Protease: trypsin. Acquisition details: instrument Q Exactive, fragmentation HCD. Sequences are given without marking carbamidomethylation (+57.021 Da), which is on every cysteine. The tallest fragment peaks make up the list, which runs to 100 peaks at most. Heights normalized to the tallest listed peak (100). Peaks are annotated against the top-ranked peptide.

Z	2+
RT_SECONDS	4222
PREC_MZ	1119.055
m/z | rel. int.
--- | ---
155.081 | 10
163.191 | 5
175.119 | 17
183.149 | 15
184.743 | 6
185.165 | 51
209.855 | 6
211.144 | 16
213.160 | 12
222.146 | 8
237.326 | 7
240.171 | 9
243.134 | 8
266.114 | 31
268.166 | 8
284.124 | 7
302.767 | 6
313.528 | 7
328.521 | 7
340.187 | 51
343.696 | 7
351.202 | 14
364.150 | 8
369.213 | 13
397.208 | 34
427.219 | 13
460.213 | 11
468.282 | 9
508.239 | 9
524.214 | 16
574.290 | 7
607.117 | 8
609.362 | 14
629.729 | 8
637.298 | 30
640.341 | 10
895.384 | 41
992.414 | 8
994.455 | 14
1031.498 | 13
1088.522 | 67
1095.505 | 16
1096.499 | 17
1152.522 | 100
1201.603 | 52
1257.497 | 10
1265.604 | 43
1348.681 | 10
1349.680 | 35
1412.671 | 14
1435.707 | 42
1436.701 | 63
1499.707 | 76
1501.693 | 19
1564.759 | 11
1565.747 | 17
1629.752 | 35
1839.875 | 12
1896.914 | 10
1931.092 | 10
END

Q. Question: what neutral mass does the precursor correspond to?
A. A neutral mass of 2236.095 Da follows from (m/z − 1.00728) × 2.

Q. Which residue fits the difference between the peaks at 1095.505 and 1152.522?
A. They sit 57.017 apart, and that matches glycine (G) (residue mass 57.021).

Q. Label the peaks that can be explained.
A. {"175.119": "y1+", "185.165": "a2+", "213.160": "b2+", "266.114": "internal EGP-H2O", "268.166": "internal GPL", "284.124": "internal EGP", "340.187": "internal PLE", "364.150": "internal ESF", "397.208": "internal IEGP", "427.219": "internal PLES", "460.213": "y4-CH4SO+", "524.214": "y4+", "574.290": "internal PLESF", "609.362": "b6+", "637.298": "y5+", "895.384": "y7+", "994.455": "y8+", "1031.498": "y9-CH4SO+", "1088.522": "y10-CH4SO+", "1095.505": "y9+", "1096.499": "y9+ iso1", "1152.522": "y10+", "1201.603": "y11-CH4SO+", "1265.604": "y11+", "1348.681": "y12-CH4SO+", "1412.671": "y12+", "1435.707": "y13-CH4SO+", "1436.701": "y13-CH4SO+ iso1", "1499.707": "y13+", "1564.759": "y14-CH4SO+"}

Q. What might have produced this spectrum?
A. {"VIEGPLESFIGTVEEISM[Oxidation]DR": "99%"}